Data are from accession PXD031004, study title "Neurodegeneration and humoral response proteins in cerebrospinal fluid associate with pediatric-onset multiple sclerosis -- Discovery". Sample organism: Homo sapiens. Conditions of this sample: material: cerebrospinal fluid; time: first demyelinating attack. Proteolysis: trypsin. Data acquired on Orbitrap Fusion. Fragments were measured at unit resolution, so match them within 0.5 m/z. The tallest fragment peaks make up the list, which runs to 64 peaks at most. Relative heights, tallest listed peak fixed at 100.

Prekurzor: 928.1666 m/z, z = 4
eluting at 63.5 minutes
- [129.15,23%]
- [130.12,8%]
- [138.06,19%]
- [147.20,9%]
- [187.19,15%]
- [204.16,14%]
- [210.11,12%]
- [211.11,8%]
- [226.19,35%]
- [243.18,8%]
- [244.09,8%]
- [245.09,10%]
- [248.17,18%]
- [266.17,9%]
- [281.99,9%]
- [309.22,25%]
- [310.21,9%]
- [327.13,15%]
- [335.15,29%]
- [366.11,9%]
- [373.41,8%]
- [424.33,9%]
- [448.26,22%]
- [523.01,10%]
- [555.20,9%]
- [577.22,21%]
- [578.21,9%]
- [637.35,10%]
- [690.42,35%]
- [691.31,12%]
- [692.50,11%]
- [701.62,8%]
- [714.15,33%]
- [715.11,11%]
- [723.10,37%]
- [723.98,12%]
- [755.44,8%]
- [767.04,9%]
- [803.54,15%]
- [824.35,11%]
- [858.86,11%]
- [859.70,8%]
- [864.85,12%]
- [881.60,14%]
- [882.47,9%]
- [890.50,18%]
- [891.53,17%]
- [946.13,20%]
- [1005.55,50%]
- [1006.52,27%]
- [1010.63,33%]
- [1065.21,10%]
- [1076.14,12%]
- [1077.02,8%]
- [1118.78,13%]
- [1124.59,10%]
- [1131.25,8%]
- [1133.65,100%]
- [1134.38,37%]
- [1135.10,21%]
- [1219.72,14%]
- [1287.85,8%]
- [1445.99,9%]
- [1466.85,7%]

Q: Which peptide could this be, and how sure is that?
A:
1. RKEAEGTEEGGEEEDDEEMDPQTIDSLIELSTK (confidence 0.99)

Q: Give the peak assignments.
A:
* 1133.65 = b20++
* 1005.55 = y9+
* 723.10 = y13++
* 690.42 = y6+
* 1010.63 = b18++
* 335.15 = y3+
* 1006.52 = y9+ iso1
* 129.15 = a1+ or y1-H2O+
* 448.26 = y4+
* 577.22 = y5+
* 946.13 = b17++
* 248.17 = y2+
* 890.50 = y8+
* 803.54 = y7+
* 1219.72 = y11+
* 881.60 = b16++
* 1118.78 = y10+
* 864.85 = b23+++
* 1076.14 = b19++
* 691.31 = y6+ iso1
* 1124.59 = b20-H2O++
* 637.35 = b12++
* 147.20 = y1+
* 578.21 = y5+ iso1
* 243.18 = b4++
* 755.44 = b7-NH3+

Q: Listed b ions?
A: b4, b12, b16, b17, b18, b19, b20 and b23.

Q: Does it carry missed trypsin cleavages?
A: The count is 2, after R1 and K2.

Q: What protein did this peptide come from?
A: Neurosecretory protein VGF (VGF, O15240), residues 429 to 461.

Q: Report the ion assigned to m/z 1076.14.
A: The peak at m/z 1076.14 is assigned to b19++, which represents the first 19 residues (RKEAEGTEEGGEEEDDEEM), charge 2+.